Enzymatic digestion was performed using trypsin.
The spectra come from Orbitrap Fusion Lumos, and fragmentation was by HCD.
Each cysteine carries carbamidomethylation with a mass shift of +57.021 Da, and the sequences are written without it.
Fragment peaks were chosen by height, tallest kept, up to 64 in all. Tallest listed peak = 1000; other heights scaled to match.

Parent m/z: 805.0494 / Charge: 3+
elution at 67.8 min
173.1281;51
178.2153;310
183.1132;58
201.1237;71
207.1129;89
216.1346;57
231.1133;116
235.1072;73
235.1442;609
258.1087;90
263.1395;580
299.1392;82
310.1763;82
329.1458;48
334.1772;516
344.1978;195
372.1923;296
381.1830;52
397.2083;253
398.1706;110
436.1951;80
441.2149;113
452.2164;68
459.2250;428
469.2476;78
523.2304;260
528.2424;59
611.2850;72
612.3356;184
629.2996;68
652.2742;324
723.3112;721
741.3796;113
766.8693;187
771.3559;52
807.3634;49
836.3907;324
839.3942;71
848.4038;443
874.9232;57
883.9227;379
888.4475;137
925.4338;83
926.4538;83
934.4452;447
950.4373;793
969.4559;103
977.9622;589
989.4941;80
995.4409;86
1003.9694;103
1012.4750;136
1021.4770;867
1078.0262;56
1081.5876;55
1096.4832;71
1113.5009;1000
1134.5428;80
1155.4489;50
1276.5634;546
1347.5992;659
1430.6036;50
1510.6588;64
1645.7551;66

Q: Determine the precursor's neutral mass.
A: 2412.126 Da = 3 × (m/z − 1.00728).

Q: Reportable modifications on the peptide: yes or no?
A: Yes. Present: cyclisation to pyroglutamate on the N-terminus.

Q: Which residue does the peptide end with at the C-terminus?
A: It is lysine (K).

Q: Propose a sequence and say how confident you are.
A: [-17.0265]-QFISSTAYNREGSTFESKSYK, probability 99%

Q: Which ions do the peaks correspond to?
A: y18²⁺ 1021.4770, y17²⁺ 977.9622, y16²⁺ 934.4452, y14²⁺ 848.4038, b4 459.2250, y15²⁺ 883.9227, b3 372.1923, y3 397.2083, a3 344.1978, y13²⁺ 766.8693, y5 612.3356, y7 888.4475, y18-H2O²⁺ 1012.4750, a2 231.1133, y6 741.3796, b4-H2O 441.2149, y17-NH3²⁺ 969.4559, int AY-CO 207.1129, b9 995.4409, y16-H2O²⁺ 925.4338, y2 310.1763, y8 989.4941, int AY 235.1072, int IS 201.1237, y14-H2O²⁺ 839.3942, b6-H2O 629.2996, b5-H2O 528.2424, int IS-H2O 183.1132, int SK 216.1346, y15-H2O²⁺ 874.9232, y19²⁺ 1078.0262, int IS-CO 173.1281
Likely co-fragmented peptide: VYAYYNLAESCTR (2+), giving b2 263.1395, b3 334.1772, y3 436.1951, y4 523.2304, y5 652.2742, y6 723.3112, y7 836.3907, y8 950.4373, y9 1113.5009, y10 1276.5634, y11 1347.5992, y12 1510.6588